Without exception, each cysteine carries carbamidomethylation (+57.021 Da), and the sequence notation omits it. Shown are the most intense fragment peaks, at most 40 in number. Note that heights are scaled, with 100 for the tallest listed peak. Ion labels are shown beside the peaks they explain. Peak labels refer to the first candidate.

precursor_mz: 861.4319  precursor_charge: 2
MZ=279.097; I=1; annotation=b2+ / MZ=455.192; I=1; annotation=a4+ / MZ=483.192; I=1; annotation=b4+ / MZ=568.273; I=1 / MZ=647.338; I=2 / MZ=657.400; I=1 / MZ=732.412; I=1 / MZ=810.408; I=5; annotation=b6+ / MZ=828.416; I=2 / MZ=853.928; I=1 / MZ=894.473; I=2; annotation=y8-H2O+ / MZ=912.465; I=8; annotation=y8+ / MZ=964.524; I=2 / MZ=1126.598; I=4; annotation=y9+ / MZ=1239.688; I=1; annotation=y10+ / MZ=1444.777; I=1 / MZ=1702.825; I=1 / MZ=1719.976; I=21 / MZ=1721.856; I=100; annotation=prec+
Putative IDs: {"YDGFLK[hydroxyisobutyryl]TYETASLK": "40%", "anything else": "60%"}
Observed mass: 1720.849 Da

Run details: The sample comes from Mus musculus. Conditions of this sample: material: kidney. Peptides were produced with trypsin as the protease. Data acquired on timsTOF Pro. Multiply charged fragments may be listed at their singly charged m/z, since the data were charge-deconvoluted.